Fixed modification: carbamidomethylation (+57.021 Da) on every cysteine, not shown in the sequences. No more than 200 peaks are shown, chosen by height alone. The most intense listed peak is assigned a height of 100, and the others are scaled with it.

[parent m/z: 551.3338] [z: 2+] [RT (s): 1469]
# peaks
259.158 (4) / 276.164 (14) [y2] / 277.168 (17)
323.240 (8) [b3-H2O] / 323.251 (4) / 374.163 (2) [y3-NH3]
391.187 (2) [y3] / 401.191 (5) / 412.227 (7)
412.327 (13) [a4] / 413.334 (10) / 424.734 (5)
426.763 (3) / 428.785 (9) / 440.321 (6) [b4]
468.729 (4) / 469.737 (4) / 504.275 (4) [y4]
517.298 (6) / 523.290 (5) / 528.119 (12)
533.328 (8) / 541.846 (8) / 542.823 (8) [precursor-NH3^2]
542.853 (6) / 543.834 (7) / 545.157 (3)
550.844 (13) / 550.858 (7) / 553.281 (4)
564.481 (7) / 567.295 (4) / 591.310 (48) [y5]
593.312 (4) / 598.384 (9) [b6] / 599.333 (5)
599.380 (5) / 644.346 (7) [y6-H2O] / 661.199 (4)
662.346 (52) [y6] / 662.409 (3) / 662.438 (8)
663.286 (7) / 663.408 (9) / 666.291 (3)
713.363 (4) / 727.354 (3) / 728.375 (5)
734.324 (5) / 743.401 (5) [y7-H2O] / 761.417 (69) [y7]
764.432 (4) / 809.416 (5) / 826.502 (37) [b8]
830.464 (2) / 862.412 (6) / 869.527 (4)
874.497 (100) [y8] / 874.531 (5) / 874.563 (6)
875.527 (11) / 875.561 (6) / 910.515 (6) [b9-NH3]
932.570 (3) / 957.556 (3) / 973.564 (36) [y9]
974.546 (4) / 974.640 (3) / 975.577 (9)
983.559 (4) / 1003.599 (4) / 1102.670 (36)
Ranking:
#1 KVLVASLDTR: very strong, 99%
Mods: none; Monoisotopic mass: 1100.6554 Da; Mass error: -2.1 ppm; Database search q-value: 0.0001; From protein: Signal recognition particle protein (srp, A0A0H3CCF4); Protein's organism: Caulobacter vibrioides; Neutral mass: 1100.653 Da; Residues the ladder does not order: T9-R10

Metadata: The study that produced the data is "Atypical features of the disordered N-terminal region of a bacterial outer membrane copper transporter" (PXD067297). Taxonomy: Caulobacter vibrioides NA1000. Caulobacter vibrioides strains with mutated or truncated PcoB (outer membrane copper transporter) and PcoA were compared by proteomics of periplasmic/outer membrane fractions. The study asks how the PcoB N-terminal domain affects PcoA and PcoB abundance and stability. Conditions of this sample: strain: NA1000; medium: PYE. The proteins had been digested by trypsin. Tandem mass spectra were obtained on timsTOF Pro.